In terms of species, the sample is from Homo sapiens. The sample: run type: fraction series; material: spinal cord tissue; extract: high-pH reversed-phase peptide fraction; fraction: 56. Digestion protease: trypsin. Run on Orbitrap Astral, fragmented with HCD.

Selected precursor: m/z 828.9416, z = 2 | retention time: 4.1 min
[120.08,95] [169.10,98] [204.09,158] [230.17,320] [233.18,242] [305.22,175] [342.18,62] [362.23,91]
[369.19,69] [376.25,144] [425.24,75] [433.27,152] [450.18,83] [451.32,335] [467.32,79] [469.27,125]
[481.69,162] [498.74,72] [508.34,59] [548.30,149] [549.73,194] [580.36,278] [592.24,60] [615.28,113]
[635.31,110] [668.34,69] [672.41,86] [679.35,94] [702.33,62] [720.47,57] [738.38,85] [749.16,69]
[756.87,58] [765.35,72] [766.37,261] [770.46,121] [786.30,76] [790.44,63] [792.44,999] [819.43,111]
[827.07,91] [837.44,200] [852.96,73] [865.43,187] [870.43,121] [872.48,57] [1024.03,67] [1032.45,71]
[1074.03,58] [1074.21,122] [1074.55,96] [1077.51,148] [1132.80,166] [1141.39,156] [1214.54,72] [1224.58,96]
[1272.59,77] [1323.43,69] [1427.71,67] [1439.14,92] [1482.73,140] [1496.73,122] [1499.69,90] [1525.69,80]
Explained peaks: 451.32 -> y1, 580.36 -> y2, 792.44 -> y4, 362.23 -> b1, 433.27 -> b2, 548.30 -> b3, 679.35 -> b4, 766.37 -> b5, 865.43 -> b6, 1077.51 -> b8, 738.38 -> a5, 837.44 -> a6
Assignment: [TMTpro]-GADMSVPDEK[TMTpro] 99%
Modified residues: a TMTpro tag on the N-terminus and a TMTpro tag on K10
Elemental formula: C58[13C]14H119N13[15N]4O24S
Calculated mass: 1655.8686 Da
Explained intensity: 36%
Bond coverage: 8 of 9
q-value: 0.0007
Protein's organism: Homo sapiens
Neutral mass: 1655.869 Da
Residues the ladder does not order: P7-D8